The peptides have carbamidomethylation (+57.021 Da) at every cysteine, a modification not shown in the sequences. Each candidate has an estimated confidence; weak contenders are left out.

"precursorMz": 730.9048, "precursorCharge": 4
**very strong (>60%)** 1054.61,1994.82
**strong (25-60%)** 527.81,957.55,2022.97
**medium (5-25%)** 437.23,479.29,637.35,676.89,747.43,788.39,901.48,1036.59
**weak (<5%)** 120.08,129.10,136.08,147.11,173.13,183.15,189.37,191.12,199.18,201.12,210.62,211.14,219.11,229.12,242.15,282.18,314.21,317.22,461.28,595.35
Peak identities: 147.11 y1, 317.22 y3, 747.43 y7, 479.29 y9^2, 1054.61 y10, 527.81 y10^2, 219.11 b2, 788.39 b8, 901.48 b9, 129.10 y1-H2O, 201.12 y4-NH3^2, 1036.59 y10-H2O, 191.12 a2, 183.15 int IP-CO, 211.14 int IP, 242.15 int LQ, 282.18 int AIP, 637.35 int PPIESL, 120.08 imm F
Top hit: AFADALQAIPIALAENSGLPPIESLTAVK (0.90)
Modifications: none; Formula: C133H218N32O41; Monoisotopic mass: 2919.5957 Da; Matched intensity: 60%; Bond coverage: 8 of 28; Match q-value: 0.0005; Protein: Uncharacterized protein (PPAR00522_LOCUS1817, A0A7S0UKN2); Protein positions: 35-63; Precursor neutral mass: 2919.590 Da

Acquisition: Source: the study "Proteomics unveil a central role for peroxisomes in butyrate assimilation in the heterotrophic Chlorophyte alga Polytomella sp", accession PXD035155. Organism(s): Polytomella sp. SAG 198.80. The proteins underwent trypsin digestion. Run on Q Exactive HF.